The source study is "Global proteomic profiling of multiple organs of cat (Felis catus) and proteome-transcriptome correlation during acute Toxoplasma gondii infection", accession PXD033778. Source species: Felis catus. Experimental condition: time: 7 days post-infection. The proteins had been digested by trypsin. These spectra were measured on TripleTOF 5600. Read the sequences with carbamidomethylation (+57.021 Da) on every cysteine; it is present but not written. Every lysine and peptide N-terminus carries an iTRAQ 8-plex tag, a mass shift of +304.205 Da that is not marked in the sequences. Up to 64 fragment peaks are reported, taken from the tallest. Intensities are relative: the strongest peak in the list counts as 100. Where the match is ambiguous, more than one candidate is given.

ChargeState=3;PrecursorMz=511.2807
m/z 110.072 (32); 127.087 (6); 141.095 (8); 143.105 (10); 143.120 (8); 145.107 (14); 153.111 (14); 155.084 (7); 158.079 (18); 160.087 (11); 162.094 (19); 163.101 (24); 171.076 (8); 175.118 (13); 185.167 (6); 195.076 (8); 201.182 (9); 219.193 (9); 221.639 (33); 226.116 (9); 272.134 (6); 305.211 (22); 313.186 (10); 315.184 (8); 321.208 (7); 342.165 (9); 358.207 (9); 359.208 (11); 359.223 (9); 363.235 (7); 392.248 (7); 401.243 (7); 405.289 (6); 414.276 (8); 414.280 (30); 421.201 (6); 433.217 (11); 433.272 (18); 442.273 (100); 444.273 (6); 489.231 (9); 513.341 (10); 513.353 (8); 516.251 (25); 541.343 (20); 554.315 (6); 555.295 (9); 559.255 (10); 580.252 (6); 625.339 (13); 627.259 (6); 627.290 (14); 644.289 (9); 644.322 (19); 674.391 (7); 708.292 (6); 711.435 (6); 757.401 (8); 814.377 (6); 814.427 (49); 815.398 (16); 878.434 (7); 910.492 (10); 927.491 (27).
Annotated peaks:
ion	m/z
b1	442.273
b1++	221.639
immonium H	110.072
y5-CH4SO	516.251
whole tag	305.211
b2	541.343
y1	175.118
y4	433.217
a2	513.341
a1	414.276
y7-CH4SO	757.401
y2-NH3	272.134
y5	580.252
b4	711.435
Leading candidate: HVIGLQM[+15.9949]GSNR
Estimated probability: 99%
Competing matches: none
Chemical formula: C57[13C]7H110N21[15N]O19S
Species: Felis catus
Precursor neutral mass: 1530.820 Da